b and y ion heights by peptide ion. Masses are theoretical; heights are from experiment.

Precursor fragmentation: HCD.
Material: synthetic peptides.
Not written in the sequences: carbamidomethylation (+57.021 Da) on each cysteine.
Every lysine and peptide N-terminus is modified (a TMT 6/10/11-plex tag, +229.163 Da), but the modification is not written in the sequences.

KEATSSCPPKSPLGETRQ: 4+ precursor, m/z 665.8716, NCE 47
147.076,370 y1+; 294.218,260 b1++; 303.178,110 y2+; 358.739,903 b2++; 394.258,479 b3++; 404.225,999 y3+
444.781,534 b4++; 488.297,698 b5++; 531.813,438 b6++; 533.268,41 y4+; 587.428,274 b1+; 590.289,246 y5+
592.009,96 b10+++; 611.829,465 b7++; 621.020,82 b11+++; 671.388,178 y10++; 716.471,219 b2+; 719.914,178 y11++
787.508,110 b3+; 800.426,684 y7+; 887.458,424 y8+; 975.588,68 b5+; 1037.526,110 y17++; 1062.620,96 b6+
1222.650,55 b7+; 1341.769,82 y10+

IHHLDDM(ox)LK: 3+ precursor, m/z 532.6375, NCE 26
240.660,10 b2++; 309.190,999 b3++; 318.701,40 y3++; 343.254,50 b1+; 365.732,739 b4++; 376.215,60 y4++
376.276,519 y1+; 423.245,789 b5++; 433.728,20 y5++; 480.313,629 b2+; 480.759,889 b6++; 489.360,380 y2+
490.270,230 y6++; 554.276,490 b7++; 558.800,390 y7++; 610.818,160 b8++; 617.372,420 b3+; 627.329,40 y8++
636.395,310 y3+; 730.456,50 b4+; 751.422,270 y4+; 845.483,30 b5+; 866.449,669 y5+; 960.510,30 b6+
979.533,130 y6+

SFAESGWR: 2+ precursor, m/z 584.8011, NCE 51
175.119,999 y1+; 317.202,759 b1+; 361.198,70 y2+; 418.220,70 y3+; 464.271,819 b2+; 505.252,300 y4+
535.308,579 b3+; 634.294,40 y5+; 664.350,410 b4+; 705.331,60 y6+; 751.382,130 b5+; 808.404,30 b6+
852.400,20 y7+

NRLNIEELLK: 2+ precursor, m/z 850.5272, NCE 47
344.213,641 b1+; 376.276,999 y1+; 485.288,134 b6++; 489.360,268 y2+; 500.314,477 b2+; 549.809,89 b7++
602.444,164 y3+; 613.398,164 b3+; 727.441,239 b4+; 731.486,104 y4+; 840.525,30 b5+; 860.529,60 y5+
969.568,224 b6+; 1098.610,239 b7+; 1211.695,45 b8+; 1324.779,45 b9+

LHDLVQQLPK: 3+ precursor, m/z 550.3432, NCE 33
237.168,150 y2++; 293.710,10 y3++; 298.174,130 b3++; 343.254,10 b1+; 354.716,250 b4++; 376.276,80 y1+
404.250,120 b5++; 468.279,330 b6++; 473.328,999 y2+; 480.313,20 b2+; 532.309,340 b7++; 586.413,100 y3+
588.851,50 b8++; 595.340,110 b3+; 708.424,120 b4+; 714.471,60 y4+; 807.493,190 b5+; 842.530,30 y5+
935.551,60 b6+; 1063.610,20 b7+

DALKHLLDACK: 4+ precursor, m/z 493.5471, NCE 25
268.657,80 y2++; 304.175,80 y3++; 341.883,559 b5+++; 361.689,40 y4++; 376.276,290 y1+; 379.578,909 b6+++
417.273,699 b7+++; 418.231,60 y5++; 443.792,270 b4++; 455.615,999 b8+++; 474.773,50 y6++; 479.294,400 b9+++
512.321,919 b5++; 532.638,60 b10+++; 536.306,460 y2+; 568.863,250 b6++; 607.344,360 y3+; 625.405,70 b7++
682.919,140 b8++; 718.437,110 b9++; 722.370,909 y4+; 835.455,250 y5+; 948.539,30 y6+

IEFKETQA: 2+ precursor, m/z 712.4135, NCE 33
218.114,40 y2+; 319.161,20 y3+; 343.254,559 b1+; 472.297,509 b2+; 488.815,260 b4++; 553.337,699 b5++
603.860,599 b6++; 619.365,130 b3+; 667.890,999 b7++; 805.462,170 y5+; 952.530,260 y6+; 976.623,40 b4+
1081.573,380 y7+; 1105.666,40 b5+; 1206.714,30 b6+

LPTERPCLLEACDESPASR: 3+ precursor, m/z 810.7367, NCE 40
175.119,749 y1+; 262.151,110 y2+; 333.188,40 y3+; 343.254,999 b1+; 413.753,80 b5++; 430.241,390 y4+
440.307,40 b2+; 462.279,30 b6++; 517.273,629 y5+; 541.355,170 b3+; 598.837,80 b8++; 646.315,839 y6+
655.379,150 b9++; 670.397,180 b4+; 719.900,340 b10++; 755.418,120 b11++; 761.342,150 y7+; 835.434,80 b12++
880.906,90 y15++; 892.947,390 b13++; 921.373,160 y8+; 957.469,120 b14++; 992.410,330 y9+; 995.951,20 y17++
1000.985,50 b15++; 1044.478,340 y18++; 1121.453,210 y10+; 1128.546,80 b18++; 1234.537,180 y11+; 1347.621,70 y12+
1507.652,40 y13+; 1604.704,180 y14+

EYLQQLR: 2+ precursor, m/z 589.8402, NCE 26
175.119,999 y1+; 288.203,80 y2+; 359.213,519 b1+; 416.262,90 y3+; 522.276,340 b2+; 544.320,150 y4+
635.360,619 b3+; 657.404,200 y5+; 763.419,639 b4+; 820.468,629 y6+; 891.477,909 b5+; 1004.561,729 b6+

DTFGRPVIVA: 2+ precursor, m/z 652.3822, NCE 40
189.123,350 y2+; 302.207,70 y3+; 345.197,946 b1+; 403.722,789 b5++; 446.245,543 b2+; 452.248,123 b6++
498.329,140 y5+; 501.782,631 b7++; 558.324,579 b8++; 593.313,824 b3+; 607.858,280 b9++; 650.335,561 b4+
654.430,53 y6+; 711.451,123 y7+; 806.436,88 b5+; 858.520,228 y8+; 959.567,999 y9+; 1002.557,53 b7+
1115.641,53 b8+

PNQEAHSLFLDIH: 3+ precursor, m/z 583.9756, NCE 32
156.077,999 y1+; 269.161,450 y2+; 384.188,40 y3+; 441.266,30 b2+; 453.735,240 b6++; 491.261,70 y8++
497.251,360 b7++; 553.793,170 b8++; 569.324,80 b3+; 627.327,210 b9++; 644.340,60 y5+; 683.869,50 b10++
698.367,190 b4+; 741.383,719 b11++; 757.424,70 y6+; 769.404,370 b5+; 844.456,110 y7+; 906.463,40 b6+
981.515,20 y8+; 993.495,10 b7+

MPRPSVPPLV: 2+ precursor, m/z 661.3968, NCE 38
118.086,20 y1+; 231.170,80 y2+; 328.223,250 y3+; 361.211,280 b1+; 399.728,140 b5++; 425.276,999 y4+
449.263,200 b6++; 497.789,829 b7++; 546.315,450 b8++; 602.857,400 b9++; 614.365,60 b3+; 798.449,70 b5+
897.518,320 b6+; 961.583,310 y9+; 994.571,30 b7+